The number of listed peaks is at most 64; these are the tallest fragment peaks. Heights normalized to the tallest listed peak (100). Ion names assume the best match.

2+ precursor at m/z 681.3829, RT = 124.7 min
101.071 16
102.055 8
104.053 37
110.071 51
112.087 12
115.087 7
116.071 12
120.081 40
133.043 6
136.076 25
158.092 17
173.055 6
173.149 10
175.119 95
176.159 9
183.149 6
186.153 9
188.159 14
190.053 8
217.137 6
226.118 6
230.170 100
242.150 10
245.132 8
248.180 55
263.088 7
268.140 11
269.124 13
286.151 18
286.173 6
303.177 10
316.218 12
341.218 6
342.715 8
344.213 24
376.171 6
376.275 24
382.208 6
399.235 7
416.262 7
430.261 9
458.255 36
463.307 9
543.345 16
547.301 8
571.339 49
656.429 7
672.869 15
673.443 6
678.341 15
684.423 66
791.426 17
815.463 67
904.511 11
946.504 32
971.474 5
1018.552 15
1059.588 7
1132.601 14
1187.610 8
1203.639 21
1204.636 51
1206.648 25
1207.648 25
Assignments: 101.071 is imm(Q), 104.053 is imm(M), 112.087 is imm(R-NH3), 158.092 is y1-NH3, 175.119 is y1, 217.137 is int. IM-CO, 230.170 is intact tag, 242.150 is int. LQ, 245.132 is int. IM, 263.088 is int. MM, 286.151 is y2-NH3, 303.177 is y2, 316.218 is a1, 341.218 is int. NLI, 344.213 is b1, 376.171 is int. IMM, 399.235 is y3-NH3, 416.262 is y3, 430.261 is a2, 458.255 is b2, 543.345 is a3, 547.301 is y4, 571.339 is b3, 656.429 is a4, 672.869 is precursor-NH3++, 678.341 is y5, 684.423 is b4, 791.426 is y6, 815.463 is b5, 904.511 is y7, 946.504 is b6, 1018.552 is y8, 1059.588 is b7
Top candidate: (tmt)-NNLIMMLQR
Certainty: 99%
Modified residues: a TMT 6/10/11-plex tag on the N-terminus
Formula: C55[13C]4H105N16[15N]O15S2
Calculated mass: 1360.7522 Da
Matched intensity: 60%
Bond coverage: 8 of 8
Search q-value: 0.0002
Source protein: Pleckstrin homology-like domain family B member 2 (Phldb2, Q8K1N2)
Location: 787-795
Precursor neutral mass: 1360.751 Da
Order not fixed by the main ion series: none

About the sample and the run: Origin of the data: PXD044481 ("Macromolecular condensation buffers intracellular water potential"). Species: Mus musculus. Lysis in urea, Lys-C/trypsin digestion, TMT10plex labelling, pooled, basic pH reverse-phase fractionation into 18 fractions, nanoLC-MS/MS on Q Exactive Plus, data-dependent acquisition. Conditions of this sample: material: primary lung fibroblasts; tmt channels: control, hypoosmotic, hyperosmotic, low temperature, high temperature (duplicates) mixed in one run. For digestion, trypsin was used. Fragmentation: HCD.